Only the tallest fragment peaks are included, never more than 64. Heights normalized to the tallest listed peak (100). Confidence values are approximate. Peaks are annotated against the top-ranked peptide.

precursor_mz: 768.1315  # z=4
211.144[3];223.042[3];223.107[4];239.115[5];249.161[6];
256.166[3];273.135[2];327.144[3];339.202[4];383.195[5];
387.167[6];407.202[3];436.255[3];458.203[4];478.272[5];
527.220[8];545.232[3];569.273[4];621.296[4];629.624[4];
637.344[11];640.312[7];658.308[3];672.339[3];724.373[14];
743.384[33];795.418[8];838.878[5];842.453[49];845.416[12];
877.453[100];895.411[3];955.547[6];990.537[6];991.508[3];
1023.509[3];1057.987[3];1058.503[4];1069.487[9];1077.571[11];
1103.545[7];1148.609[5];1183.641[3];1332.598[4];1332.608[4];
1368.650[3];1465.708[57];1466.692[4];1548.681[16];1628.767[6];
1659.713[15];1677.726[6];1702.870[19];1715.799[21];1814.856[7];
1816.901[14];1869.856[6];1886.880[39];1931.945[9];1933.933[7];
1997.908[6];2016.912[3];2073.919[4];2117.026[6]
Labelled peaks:
b2: 239.115
int. PIQ: 339.202
b4: 407.202
int. PPAAV: 436.255
b10++: 478.272
y17+++: 629.624
y5: 637.344
b7: 672.339
y6: 724.373
b8: 743.384
y7: 795.418
y15++: 838.878
b9: 842.453
y16++: 895.411
b10: 955.547
y19++: 1057.987
y9: 1103.545
b12: 1183.641
y12: 1332.608
y14: 1548.681
y15-NH3: 1659.713
y17-NH3: 1869.856
y17: 1886.880
y18-H2O: 1997.908
Likeliest peptide: THPAPPAAVIVEPIQSEGGDNH(+57.02)ASPAFFR (prob. 70%); else something unlisted (prob. 30%)
Observed mass: 3068.497 Da

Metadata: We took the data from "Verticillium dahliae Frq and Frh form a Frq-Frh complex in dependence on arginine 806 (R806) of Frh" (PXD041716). Sample organism: Verticillium dahliae JR2. Sample details: strain: JR2; material: mycelium; medium: simulated xylem medium; time: 2 days; extract: GFP pull-down eluate. Digestion protease: trypsin. Tandem mass spectra were obtained on Q Exactive HF. Charge deconvolution was applied to those fragments whose charge was readable.